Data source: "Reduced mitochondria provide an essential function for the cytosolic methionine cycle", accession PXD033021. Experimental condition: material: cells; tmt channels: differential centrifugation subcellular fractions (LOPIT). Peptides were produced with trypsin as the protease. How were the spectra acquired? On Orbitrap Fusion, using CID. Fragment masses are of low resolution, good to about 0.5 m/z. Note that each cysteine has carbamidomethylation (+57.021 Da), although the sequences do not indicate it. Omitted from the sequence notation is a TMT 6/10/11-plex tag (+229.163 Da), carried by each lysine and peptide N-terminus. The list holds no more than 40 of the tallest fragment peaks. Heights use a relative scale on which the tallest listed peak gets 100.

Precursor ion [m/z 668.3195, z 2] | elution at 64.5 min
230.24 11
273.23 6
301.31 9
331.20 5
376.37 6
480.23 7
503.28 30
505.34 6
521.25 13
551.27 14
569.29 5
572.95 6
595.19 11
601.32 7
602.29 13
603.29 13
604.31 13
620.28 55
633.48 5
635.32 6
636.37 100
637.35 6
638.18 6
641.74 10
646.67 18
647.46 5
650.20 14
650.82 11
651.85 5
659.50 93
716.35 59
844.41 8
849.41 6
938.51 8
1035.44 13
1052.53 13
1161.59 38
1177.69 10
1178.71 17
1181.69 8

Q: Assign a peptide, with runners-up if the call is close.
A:
- AWNDQMADR 0.99

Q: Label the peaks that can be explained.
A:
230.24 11 ?
273.23 6 a1
301.31 9 b1
331.20 5 ?
376.37 6 ?
480.23 7 ?
503.28 30 ?
505.34 6 ?
521.25 13 ?
551.27 14 ?
569.29 5 ?
572.95 6 ?
595.19 11 ?
601.32 7 b3
602.29 13 y5-H2O
603.29 13 y5-NH3
604.31 13 ?
620.28 55 y5
633.48 5 ?
635.32 6 ?
636.37 100 ?
637.35 6 ?
638.18 6 ?
641.74 10 ?
646.67 18 ?
647.46 5 ?
650.20 14 ?
650.82 11 ?
651.85 5 ?
659.50 93 p-H2O^2
716.35 59 b4
844.41 8 b5
849.41 6 y7
938.51 8 ?
1035.44 13 y8
1052.53 13 ?
1161.59 38 b8
1177.69 10 ?
1178.71 17 ?
1181.69 8 ?

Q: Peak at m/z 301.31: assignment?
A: The peak at m/z 301.31 comes from b1, that is, the first residue (A), charge 1+.

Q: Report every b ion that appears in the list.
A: b1, b3, b4, b5 and b8.

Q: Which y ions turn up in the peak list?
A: y5, y7 and y8.

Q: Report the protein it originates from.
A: Uncharacterized protein (PAPYR_5901, A0ABQ8UNQ4), residues 50 to 58.